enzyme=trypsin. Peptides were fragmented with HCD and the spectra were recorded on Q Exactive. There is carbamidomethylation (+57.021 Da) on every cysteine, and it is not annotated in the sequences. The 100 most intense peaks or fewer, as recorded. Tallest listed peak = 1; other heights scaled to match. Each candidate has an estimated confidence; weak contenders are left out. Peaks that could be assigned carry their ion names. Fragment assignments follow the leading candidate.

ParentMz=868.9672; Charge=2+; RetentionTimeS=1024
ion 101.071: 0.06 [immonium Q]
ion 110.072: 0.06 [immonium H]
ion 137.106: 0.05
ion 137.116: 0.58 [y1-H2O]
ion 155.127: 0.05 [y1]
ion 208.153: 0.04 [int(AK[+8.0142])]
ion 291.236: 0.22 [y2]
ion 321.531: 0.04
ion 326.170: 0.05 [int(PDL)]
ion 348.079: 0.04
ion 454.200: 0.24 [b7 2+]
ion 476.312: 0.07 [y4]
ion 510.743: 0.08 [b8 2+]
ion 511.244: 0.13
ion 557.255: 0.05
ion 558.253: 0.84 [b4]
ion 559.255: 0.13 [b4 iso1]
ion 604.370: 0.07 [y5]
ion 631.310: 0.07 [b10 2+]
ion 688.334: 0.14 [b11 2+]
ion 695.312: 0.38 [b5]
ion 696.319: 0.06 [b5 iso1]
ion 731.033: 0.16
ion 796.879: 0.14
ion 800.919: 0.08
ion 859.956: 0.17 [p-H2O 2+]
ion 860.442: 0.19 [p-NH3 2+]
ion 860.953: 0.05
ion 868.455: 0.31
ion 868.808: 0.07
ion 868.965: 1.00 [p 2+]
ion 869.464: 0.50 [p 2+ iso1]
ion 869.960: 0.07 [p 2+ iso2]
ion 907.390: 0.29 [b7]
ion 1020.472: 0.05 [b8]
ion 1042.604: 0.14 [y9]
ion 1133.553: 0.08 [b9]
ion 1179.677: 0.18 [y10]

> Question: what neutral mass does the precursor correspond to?
From (m/z − 1.00728) × 2 we get 1735.920 Da.

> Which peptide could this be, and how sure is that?
FR[+10.0083]EDHPDLIQNAK[+8.0142]K[+8.0142]
Reliability: 0.99

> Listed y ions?
y1, y2, y4, y5, y9 and y10.

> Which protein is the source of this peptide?
Nucleolar transcription factor 1 (UBTF, P17480), residues 179 to 192.

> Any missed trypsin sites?
No.

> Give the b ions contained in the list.
b4, b5, b7, b8, b9, b10 and b11.